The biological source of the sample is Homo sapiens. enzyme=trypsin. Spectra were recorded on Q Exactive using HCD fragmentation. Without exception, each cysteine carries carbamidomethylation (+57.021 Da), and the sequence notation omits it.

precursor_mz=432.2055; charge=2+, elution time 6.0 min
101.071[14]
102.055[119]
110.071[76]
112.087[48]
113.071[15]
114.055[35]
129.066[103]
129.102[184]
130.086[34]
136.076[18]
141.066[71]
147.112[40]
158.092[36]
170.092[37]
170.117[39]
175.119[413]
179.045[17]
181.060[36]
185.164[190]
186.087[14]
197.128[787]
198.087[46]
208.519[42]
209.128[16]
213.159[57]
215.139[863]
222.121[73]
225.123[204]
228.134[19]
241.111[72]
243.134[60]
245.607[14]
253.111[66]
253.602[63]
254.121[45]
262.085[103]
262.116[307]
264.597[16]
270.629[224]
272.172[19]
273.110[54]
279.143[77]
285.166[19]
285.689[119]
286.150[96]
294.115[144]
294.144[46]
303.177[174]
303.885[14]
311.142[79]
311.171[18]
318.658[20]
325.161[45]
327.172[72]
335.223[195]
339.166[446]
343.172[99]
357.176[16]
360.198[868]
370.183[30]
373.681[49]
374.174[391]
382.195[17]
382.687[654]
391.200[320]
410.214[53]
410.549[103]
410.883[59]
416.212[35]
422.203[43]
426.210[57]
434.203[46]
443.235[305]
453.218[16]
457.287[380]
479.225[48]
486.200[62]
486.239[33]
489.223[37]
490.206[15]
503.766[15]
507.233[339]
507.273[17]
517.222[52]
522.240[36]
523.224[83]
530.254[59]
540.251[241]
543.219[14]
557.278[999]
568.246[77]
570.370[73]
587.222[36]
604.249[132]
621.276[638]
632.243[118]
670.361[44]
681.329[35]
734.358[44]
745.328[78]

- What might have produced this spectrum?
  ELNM[+15.9949]GQR (0.99)

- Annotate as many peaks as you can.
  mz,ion
101.071,imm Q
102.055,a1
112.087,imm R-NH3
158.092,y1-NH3
175.119,y1
215.139,a2
222.121,y4-CH4SO++
225.123,b2-H2O
243.134,b2
245.607,y4-NH3++
254.121,y4++
279.143,y5-CH4SO++
285.166,y2-H2O
286.150,y2-NH3
303.177,y2
311.142,y5++
339.166,b3-H2O
343.172,y3-NH3
357.176,b3
360.198,y3
443.235,y4-CH4SO
486.200,b4-H2O
489.223,y4-H2O
490.206,y4-NH3
507.233,y4
543.219,b5-H2O
557.278,y5-CH4SO
604.249,y5-NH3
621.276,y5
670.361,y6-CH4SO
734.358,y6

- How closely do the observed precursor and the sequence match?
  The calculated m/z equals 432.2056; accordingly, the error equals -0.3 ppm.

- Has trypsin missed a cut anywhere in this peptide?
  None present.